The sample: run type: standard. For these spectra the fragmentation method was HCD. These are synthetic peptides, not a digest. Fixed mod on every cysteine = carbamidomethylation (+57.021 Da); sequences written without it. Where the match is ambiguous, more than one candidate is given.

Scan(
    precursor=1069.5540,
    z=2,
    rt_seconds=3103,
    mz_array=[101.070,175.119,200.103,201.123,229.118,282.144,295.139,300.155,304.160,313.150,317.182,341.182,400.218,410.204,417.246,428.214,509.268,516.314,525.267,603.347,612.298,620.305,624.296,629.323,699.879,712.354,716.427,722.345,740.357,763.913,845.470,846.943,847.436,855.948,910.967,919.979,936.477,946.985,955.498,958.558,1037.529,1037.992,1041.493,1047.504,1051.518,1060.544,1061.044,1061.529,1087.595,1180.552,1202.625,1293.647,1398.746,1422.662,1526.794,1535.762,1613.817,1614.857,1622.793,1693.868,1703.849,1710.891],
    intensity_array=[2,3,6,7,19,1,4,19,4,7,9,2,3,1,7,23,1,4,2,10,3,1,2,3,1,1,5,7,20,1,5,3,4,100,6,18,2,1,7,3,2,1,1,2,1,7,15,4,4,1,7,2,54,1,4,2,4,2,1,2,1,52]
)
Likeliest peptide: DLAQPSQPVDELELSVLER, probability 0.99
Mods: none | Elemental formula: C92H152N24O34 | Calculated monoisotopic mass: 2137.0903 Da | Neutral mass: 2137.093 Da | Stretches of unproven order: D1-L2, P8-V9
Assignments: 101.070 (immonium Q); 175.119 (y1); 200.103 (AQ internal); 201.123 (a2); 229.118 (b2); 282.144 (b3-H2O); 295.139 (QPS-H2O internal); 300.155 (b3); 304.160 (y2); 313.150 (QPS internal); 400.218 (y3-NH3); 410.204 (b4-H2O); 417.246 (y3); 428.214 (b4); 509.268 (PSQPV internal); 516.314 (y4); 525.267 (b5); 603.347 (y5); 612.298 (b6); 624.296 (PSQPVD internal); 699.879 (y12^2); 716.427 (y6); 722.345 (b7-H2O); 740.357 (b7); 763.913 (y13^2); 845.470 (y7); 846.943 (y15-H2O^2); 847.436 (y15-NH3^2); 855.948 (y15^2); 910.967 (y16-H2O^2); 919.979 (y16^2); 936.477 (b9); 946.985 (y17-NH3^2); 955.498 (y17^2); 958.558 (y8); 1051.518 (b10); 1060.544 (prec-H2O^2); 1061.044 (prec-NH3^2); 1087.595 (y9); 1180.552 (b11); 1202.625 (y10); 1293.647 (b12); 1398.746 (y12); 1422.662 (b13); 1526.794 (y13); 1535.762 (b14); 1613.817 (y14); 1622.793 (b15); 1693.868 (y15-NH3); 1703.849 (b16-H2O); 1710.891 (y15)